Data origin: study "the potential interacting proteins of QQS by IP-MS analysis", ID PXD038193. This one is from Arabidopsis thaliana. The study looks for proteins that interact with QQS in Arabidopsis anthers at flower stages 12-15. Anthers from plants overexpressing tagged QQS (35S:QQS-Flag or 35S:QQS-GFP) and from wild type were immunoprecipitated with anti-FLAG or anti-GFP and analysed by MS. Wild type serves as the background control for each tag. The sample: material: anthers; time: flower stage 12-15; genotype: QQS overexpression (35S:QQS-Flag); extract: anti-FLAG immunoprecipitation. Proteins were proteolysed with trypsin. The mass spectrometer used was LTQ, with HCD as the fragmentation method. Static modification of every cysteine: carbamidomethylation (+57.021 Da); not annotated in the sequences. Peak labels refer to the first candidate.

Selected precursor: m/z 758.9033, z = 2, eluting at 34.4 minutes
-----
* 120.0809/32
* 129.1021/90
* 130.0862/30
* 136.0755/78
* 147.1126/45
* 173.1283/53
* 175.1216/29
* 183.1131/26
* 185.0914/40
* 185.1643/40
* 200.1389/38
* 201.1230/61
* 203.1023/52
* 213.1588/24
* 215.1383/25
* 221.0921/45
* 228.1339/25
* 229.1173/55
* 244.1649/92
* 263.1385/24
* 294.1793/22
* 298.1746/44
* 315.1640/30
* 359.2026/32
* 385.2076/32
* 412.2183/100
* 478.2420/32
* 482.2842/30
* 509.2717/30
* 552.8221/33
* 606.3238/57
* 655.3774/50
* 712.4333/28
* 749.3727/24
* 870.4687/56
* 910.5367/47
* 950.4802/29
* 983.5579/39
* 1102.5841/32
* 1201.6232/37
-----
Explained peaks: 147.1126 = y1 | 244.1649 = y2 | 655.3774 = y6 | 870.4687 = y8 | 983.5579 = y9 | 1201.6232 = y11 | 203.1023 = b2 | 129.1021 = y1-18 | 130.0862 = y1-17 | 185.0914 = b2-18 | 298.1746 = b3-18 | 385.2076 = b4-18 | 315.1640 = internal SNI | 412.2183 = internal PSNI | 509.2717 = internal PSNIP
Peptide call: TTISMINTPSNIPK, probability 99%
Mods: none
Monoisotopic mass: 1515.7967 Da
Backbone bonds with an ion: 7 of 13
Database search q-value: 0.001